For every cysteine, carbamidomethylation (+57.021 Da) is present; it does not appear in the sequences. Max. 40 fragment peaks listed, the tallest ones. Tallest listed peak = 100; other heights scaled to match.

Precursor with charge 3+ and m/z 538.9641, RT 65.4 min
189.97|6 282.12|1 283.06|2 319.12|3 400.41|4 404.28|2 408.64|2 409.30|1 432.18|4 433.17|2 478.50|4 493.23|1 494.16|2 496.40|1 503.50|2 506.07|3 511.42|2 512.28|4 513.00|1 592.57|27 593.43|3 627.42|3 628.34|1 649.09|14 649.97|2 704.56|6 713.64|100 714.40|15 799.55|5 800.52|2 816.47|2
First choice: [Acetyl]-M[Oxidation]EIIDRPLSELIK
Confidence: fairly high, 90%
Modifications: acetylation on the N-terminus and oxidation on M1
Calculated monoisotopic mass: 1613.8698 Da
Bonds covered: 5 of 12
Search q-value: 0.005
Precursor neutral mass: 1613.870 Da
Stretches of unproven order: I4-D5, P7-K13
Fragment assignments: b1 = 189.97, b2 = 319.12, y7²⁺ = 400.41, b6²⁺ = 408.64, b3 = 432.18, b3 M+1 = 433.17, y8²⁺ = 478.50, y10²⁺ = 592.57, y11²⁺ = 649.09, y12-H2O²⁺ = 704.56, y12²⁺ = 713.64, y7 = 799.55, y7 M+1 = 800.52, b6 = 816.47

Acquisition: Species sampled: Trypanosoma cruzi Dm28c. The sample: strain: Dm28c; treatment: pull-down bait TcSub2. Proteolysis: trypsin. MS instrument: LTQ Orbitrap XL ETD. Expect fragment mass errors of up to 0.5 m/z.